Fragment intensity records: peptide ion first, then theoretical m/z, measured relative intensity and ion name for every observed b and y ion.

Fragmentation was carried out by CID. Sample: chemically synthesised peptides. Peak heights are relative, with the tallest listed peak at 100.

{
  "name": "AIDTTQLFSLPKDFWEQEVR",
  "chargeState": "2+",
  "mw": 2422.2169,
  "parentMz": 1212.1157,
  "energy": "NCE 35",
  "mz_array": [1333.654, 1533.770, 993.479, 1062.542, 1680.838, 1446.738, 1108.506, 1430.753, 846.410, 1120.055, 1793.922, 743.393, 531.289, 660.331, 961.494, 1012.018, 1090.578, 630.309, 890.462, 897.465, 977.494, 1236.601, 1315.726, 840.923, 1577.821, 1892.943, 1921.981],
  "intensity_array": [100, 30, 22, 22, 21, 15, 9, 8, 6, 6, 6, 4, 3, 3, 3, 3, 3, 2, 2, 2, 2, 2, 2, 1, 1, 1, 1],
  "annotation": ["y(10)", "y(12)", "y(7)", "y(17)++", "y(13)", "y(11)", "y(8)", "b(13)", "y(6)", "y(18)++", "y(14)", "b(7)", "y(4)", "y(5)", "y(15)++", "y(16)++", "b(10)", "b(6)", "b(8)", "y(14)++", "b(9)", "y(9)", "b(12)", "y(13)++", "b(14)", "b(16)", "y(15)"]
}

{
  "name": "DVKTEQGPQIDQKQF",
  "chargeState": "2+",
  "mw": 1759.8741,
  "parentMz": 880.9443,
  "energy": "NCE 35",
  "mz_array": [823.431, 1211.590, 798.405, 773.897, 1060.542, 1096.563, 550.298, 665.325, 1467.744, 1418.691, 1003.521, 701.346, 1339.649, 422.240, 573.288, 778.409, 983.479, 1317.643, 758.368, 1188.601, 294.145, 444.245, 734.376, 343.198, 709.849, 855.421],
  "intensity_array": [100, 79, 74, 39, 32, 32, 26, 20, 20, 19, 17, 13, 12, 8, 8, 8, 8, 8, 6, 6, 4, 4, 4, 2, 1, 1],
  "annotation": ["y(14)++", "b(11)", "b(14)++", "y(13)++", "y(9)", "b(10)", "y(4)", "y(5)", "b(13)", "y(12)", "y(8)", "b(6)", "b(12)", "y(3)", "b(5)", "y(6)", "b(9)", "y(11)", "b(7)", "y(10)", "y(2)", "b(4)", "b(13)++", "b(3)", "y(12)++", "b(8)"]
}

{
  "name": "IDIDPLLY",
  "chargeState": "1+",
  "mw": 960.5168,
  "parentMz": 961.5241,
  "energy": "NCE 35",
  "mz_array": [780.450, 667.366, 505.302, 554.282, 620.329, 457.229, 733.413],
  "intensity_array": [100, 27, 22, 4, 3, 2, 1],
  "annotation": ["b(7)", "b(6)", "y(4)", "b(5)", "y(5)", "b(4)", "y(6)"]
}

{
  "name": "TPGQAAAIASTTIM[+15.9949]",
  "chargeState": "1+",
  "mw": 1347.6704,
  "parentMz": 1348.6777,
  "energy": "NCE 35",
  "mz_array": [1183.632, 710.383, 781.420, 1150.577, 752.386, 969.500, 1070.548, 823.423, 639.302, 868.452, 894.460, 597.299, 481.233, 526.262, 568.265, 965.497, 1247.630, 1093.556, 455.225],
  "intensity_array": [100, 30, 27, 25, 17, 16, 12, 10, 9, 9, 9, 8, 6, 6, 4, 4, 4, 3, 1],
  "annotation": ["b(13)", "b(8)", "b(9)", "y(12)", "y(7)", "b(11)", "b(12)", "y(8)", "y(6)", "b(10)", "y(9)", "b(7)", "y(4)", "b(6)", "y(5)", "y(10)", "y(13)", "y(11)", "b(5)"]
}

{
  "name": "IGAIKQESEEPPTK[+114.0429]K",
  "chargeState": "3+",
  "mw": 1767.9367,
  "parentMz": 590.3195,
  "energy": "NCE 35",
  "mz_array": [342.706, 684.404, 543.277, 1085.547, 828.434, 799.923, 811.923, 478.756, 707.862, 813.446, 956.505, 740.430, 242.150, 764.404, 355.234, 515.264, 827.462, 294.179, 389.251, 490.298, 370.719, 414.235, 483.329, 407.227, 611.388, 942.489],
  "intensity_array": [100, 85, 65, 35, 22, 10, 10, 9, 9, 9, 9, 7, 6, 6, 5, 5, 5, 4, 4, 4, 2, 2, 2, 1, 1, 1],
  "annotation": ["y(5)++", "y(5)", "b(10)++", "b(10)", "y(14)++", "y(13)++", "b(14)++", "b(9)++", "y(11)++", "y(6)", "b(9)", "b(7)", "b(3)", "y(12)++", "b(4)", "y(8)++", "b(8)", "y(4)++", "y(2)", "y(3)", "b(7)++", "b(8)++", "b(5)", "y(6)++", "b(6)", "y(7)"]
}

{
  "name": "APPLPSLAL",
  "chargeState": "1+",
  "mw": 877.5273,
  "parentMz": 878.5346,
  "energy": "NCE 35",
  "mz_array": [500.308, 747.440, 676.403, 807.497, 710.445, 379.234, 563.319, 476.287, 266.150, 316.223, 613.392],
  "intensity_array": [100, 86, 77, 33, 31, 9, 4, 2, 1, 1, 1],
  "annotation": ["y(5)", "b(8)", "b(7)", "y(8)", "y(7)", "b(4)", "b(6)", "b(5)", "b(3)", "y(3)", "y(6)"]
}

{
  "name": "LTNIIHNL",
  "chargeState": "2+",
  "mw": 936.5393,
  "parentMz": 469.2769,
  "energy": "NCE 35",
  "mz_array": [723.415, 496.288, 215.139, 442.266, 609.372, 383.204, 329.182, 403.730, 346.708, 692.409, 362.211, 412.735, 555.350, 806.452, 246.145],
  "intensity_array": [100, 37, 32, 20, 15, 13, 10, 10, 5, 5, 4, 4, 4, 4, 2],
  "annotation": ["y(6)", "y(4)", "b(2)", "b(4)", "y(5)", "y(3)", "b(3)", "b(7)++", "b(6)++", "b(6)", "y(6)++", "y(7)++", "b(5)", "b(7)", "y(2)"]
}